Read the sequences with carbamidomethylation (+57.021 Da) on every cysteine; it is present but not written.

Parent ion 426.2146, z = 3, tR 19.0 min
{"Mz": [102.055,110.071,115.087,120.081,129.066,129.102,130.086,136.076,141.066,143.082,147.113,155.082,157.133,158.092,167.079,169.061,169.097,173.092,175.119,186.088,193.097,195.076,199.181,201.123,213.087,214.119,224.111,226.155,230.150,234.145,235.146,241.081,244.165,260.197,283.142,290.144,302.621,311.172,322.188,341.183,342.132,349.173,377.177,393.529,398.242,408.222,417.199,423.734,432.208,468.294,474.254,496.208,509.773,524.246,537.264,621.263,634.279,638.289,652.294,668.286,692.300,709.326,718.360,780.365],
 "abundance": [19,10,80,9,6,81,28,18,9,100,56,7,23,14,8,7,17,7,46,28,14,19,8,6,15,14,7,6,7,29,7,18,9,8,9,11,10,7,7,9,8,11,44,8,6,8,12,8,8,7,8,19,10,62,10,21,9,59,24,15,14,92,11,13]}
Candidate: EEATKEEEAIK
Assignment confidence: highly likely, 90%
Modified residues: none
Protein match: Cell cycle and apoptosis regulator protein 2 (CCAR2, Q8N163)
Location: 581-591
Organism: Homo sapiens
Observed mass: 1275.622 Da
Order not shown by the fragments: E6-A9
Assignments:
129.102 y1-H2O
147.113 y1
130.086 y1-NH3
102.055 a1
241.081 b2-H2O
718.360 y6
509.773 y9^2
474.254 y8^2
260.197 y2
423.734 y7^2

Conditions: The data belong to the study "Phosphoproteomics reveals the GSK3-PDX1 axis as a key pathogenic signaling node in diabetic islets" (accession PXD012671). The study covers Homo sapiens and Mus musculus. The sample: material: pancreatic islets. The protease used was trypsin. The instrument was Q Exactive, and the fragmentation method was HCD.